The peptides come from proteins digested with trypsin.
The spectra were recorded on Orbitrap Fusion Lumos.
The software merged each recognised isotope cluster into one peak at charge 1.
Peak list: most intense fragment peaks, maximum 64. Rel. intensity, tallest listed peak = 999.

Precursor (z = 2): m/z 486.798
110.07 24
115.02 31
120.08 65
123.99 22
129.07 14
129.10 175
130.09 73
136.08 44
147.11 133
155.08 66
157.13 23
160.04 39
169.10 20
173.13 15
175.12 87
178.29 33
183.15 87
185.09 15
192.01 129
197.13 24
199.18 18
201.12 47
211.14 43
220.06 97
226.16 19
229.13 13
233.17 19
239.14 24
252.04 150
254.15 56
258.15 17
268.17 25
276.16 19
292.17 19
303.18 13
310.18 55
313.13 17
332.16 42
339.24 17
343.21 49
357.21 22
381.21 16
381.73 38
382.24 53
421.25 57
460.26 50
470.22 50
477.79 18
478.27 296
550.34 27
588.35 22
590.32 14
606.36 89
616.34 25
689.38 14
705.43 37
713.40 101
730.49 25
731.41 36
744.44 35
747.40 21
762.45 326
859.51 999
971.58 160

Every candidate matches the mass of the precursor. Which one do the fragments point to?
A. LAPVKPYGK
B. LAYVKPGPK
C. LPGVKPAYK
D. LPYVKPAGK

Option: C; peptide: LPGVKPAYK.

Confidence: near certain
Peaks accounted for: 129.10 y1-H2O, 130.09 y1-NH3, 136.08 Imm-Y, 147.11 y1, 155.08 int(PG), 169.10 int(PA), 183.15 a2, 211.14 b2, 226.16 int(KP), 254.15 int(PGV), 268.17 b3, 292.17 y2-H2O, 310.18 y2, 332.16 int(PAY), 381.21 y3, 381.73 y7 2+, 382.24 int(PGVK), 460.26 y4-H2O, 477.79 precursor-H2O 2+, 478.27 y4, 550.34 int(PGVKPA), 606.36 y5, 705.43 y6, 762.45 y7, 859.51 y8